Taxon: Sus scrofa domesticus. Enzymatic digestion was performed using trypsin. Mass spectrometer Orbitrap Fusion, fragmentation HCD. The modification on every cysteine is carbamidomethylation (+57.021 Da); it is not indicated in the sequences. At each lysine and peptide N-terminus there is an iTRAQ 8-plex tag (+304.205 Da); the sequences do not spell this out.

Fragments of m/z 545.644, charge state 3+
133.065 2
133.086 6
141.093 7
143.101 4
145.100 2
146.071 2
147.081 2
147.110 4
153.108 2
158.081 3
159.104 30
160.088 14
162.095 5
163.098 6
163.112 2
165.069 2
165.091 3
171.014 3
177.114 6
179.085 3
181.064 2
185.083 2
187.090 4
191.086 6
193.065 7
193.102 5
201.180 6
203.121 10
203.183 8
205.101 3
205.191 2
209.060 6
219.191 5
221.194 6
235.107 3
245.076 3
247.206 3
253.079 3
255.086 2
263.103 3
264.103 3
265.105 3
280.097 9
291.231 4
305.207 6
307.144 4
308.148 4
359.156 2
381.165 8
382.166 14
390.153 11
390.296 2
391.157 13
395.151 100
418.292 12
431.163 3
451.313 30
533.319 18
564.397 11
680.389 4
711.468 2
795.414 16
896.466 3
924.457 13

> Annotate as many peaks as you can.
y_1+ = 451.313, y_2+ = 564.397, y_3+ = 711.468, b_1+ = 418.292, b_2+ = 533.319, b_3+ = 680.389, b_4+ = 795.414, b_5+ = 924.457, a_1+ = 390.296, a_5+ = 896.466

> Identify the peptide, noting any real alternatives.
* IDFDEFLK	99%

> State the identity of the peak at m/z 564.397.
That's y_2+ at m/z 564.397, in other words the last 2 residues (LK), charge 1+.

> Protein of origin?
Troponin C, skeletal muscle (TNNC2, P02587), residues 146 to 153; the same sequence is also encoded elsewhere (other genes: 11).

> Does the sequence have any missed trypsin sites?
None were missed.